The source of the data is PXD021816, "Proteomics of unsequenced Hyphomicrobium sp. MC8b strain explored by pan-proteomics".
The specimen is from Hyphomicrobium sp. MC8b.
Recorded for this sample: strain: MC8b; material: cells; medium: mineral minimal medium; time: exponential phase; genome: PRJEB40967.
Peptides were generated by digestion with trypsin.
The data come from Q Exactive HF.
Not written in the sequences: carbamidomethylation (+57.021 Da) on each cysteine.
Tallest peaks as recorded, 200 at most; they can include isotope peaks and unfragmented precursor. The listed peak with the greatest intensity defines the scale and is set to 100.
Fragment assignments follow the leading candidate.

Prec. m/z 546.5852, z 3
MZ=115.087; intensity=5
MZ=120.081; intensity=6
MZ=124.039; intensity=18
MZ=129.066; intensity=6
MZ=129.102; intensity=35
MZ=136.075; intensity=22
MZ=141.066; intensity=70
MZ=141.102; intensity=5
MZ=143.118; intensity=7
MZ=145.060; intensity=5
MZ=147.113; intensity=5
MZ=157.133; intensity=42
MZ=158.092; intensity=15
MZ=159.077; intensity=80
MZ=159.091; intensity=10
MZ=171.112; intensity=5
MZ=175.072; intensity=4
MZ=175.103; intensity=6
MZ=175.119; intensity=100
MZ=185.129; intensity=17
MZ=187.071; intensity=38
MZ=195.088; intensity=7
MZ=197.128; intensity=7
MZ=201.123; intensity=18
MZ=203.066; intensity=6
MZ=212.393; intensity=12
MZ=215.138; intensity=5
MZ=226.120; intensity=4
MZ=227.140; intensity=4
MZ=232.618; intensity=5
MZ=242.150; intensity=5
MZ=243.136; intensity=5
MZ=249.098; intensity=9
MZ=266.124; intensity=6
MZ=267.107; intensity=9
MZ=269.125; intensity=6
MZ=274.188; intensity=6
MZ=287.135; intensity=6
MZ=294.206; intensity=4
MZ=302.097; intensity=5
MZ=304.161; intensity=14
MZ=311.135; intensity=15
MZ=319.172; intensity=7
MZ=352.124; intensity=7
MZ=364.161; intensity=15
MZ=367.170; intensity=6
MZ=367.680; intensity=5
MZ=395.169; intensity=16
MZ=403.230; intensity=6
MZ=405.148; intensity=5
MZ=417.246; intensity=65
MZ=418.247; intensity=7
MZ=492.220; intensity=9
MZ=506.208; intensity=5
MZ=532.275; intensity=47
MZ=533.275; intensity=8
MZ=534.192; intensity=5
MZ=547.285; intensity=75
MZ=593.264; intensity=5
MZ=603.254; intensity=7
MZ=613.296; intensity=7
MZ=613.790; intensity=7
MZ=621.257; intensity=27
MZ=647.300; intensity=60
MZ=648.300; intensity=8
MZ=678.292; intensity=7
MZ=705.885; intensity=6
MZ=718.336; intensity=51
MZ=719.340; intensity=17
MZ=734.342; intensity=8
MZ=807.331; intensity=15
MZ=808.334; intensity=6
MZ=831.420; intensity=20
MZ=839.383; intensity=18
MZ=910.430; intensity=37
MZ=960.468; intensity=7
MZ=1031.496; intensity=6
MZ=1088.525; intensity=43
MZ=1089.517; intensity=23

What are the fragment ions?
y1	175.119
y2	304.161
y3	417.246
y4	532.275
y5	647.300
y6	718.336
y7	831.420
y8	960.468
y9	1031.496
y10	1088.525
y11++	613.296
b2	187.071
b7	678.292
b8	807.331
y1-NH3	158.092
y2-NH3	287.135
a2	159.077
int(GA)	129.066
int(LA-CO)	157.133
int(LA)	185.129
int(HG)	195.088
int(EL-CO)	215.138
int(EL)	243.136
int(EH-H2O)	249.098
int(HGA)	266.124
int(EH)	267.107
int(ADD)	302.097
int(PEH)	364.161
int(EHGA)	395.169
int(PEHGA)	492.220
y3 M+1	418.247
y4 M+1	533.275
y5 M+1	648.300
y6 M+1	719.340
b8 M+1	808.334

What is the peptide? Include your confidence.
GEPEHGAELADDLER
ID confidence: very strong

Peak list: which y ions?
y1, y2, y3, y4, y5, y6, y7, y8, y9, y10 and y11.

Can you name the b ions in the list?
b2, b7 and b8.

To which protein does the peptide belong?
Beta-alanine--pyruvate transaminase (SAMN04488557_1915, A0A1I7NFI6, Hyphomicrobium facile), residues 190 to 204; the same sequence is also encoded elsewhere (other genes: 1).

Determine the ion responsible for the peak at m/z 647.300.
The ion observed at m/z 647.300 is y5. It represents the last 5 residues (DDLER), charge 1+.